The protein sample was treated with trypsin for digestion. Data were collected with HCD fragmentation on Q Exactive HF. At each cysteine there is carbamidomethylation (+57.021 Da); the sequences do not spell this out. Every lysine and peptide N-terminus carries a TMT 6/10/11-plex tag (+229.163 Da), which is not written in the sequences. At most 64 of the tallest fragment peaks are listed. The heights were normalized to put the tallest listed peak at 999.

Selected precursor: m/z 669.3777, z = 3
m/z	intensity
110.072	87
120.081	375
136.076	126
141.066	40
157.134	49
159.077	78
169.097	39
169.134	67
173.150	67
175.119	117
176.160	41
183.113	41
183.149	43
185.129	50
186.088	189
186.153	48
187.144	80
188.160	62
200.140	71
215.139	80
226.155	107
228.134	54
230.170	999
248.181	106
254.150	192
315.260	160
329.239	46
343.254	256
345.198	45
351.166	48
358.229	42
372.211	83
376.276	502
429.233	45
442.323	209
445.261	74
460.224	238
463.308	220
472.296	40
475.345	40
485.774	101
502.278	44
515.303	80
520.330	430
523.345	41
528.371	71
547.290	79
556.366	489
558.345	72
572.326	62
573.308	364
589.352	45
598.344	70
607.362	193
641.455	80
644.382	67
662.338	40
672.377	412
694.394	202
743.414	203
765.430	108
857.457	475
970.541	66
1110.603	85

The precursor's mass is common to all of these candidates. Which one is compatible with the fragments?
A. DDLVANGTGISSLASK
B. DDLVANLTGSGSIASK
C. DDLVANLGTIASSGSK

C: DDLVANLGTIASSGSK. Matched b and y ions per candidate: 8 for A, 9 for B and 13 for C.

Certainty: very high
Peak identities: [(230.170, "intact tag"), (345.198, "b1"), (376.276, "y1"), (460.224, "b2"), (463.308, "y2"), (520.330, "y3"), (573.308, "b3"), (589.352, "y4-18"), (607.362, "y4"), (644.382, "a4"), (672.377, "b4"), (694.394, "y5"), (743.414, "b5"), (765.430, "y6"), (857.457, "b6"), (970.541, "b7"), (1110.603, "b9-18")]